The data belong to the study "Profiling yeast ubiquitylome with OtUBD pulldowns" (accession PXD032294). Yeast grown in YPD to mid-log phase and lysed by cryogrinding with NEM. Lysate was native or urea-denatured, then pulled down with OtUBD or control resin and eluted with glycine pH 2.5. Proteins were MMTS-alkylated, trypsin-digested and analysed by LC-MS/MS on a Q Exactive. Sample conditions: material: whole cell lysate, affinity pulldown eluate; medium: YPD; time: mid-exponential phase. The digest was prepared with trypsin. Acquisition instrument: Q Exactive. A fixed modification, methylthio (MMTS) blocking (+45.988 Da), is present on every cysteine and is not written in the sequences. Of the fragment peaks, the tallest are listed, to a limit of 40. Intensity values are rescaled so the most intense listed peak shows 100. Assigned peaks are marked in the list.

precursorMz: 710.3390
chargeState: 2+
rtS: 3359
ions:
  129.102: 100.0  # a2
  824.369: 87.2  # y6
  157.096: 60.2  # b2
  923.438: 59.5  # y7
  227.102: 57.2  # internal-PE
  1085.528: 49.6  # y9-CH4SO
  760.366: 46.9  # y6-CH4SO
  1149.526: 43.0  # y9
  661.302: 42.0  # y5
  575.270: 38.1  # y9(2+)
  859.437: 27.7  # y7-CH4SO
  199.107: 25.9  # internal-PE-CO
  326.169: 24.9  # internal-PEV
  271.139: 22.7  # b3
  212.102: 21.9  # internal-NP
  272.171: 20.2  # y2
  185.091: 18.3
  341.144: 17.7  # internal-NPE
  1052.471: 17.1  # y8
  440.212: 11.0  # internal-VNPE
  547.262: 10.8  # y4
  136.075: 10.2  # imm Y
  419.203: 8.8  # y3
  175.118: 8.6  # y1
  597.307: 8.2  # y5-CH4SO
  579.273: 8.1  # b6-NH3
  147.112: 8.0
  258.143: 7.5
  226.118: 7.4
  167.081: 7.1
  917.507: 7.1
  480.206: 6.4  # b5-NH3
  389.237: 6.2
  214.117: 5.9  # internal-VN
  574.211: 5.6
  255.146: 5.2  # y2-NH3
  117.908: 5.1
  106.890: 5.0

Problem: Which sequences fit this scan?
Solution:
#1 GVNPEVYNQM(+15.99)PR (prob. 99%)

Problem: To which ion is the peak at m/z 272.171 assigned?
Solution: The peak at m/z 272.171 comes from y2, that is, the last 2 residues (PR), charge 1+.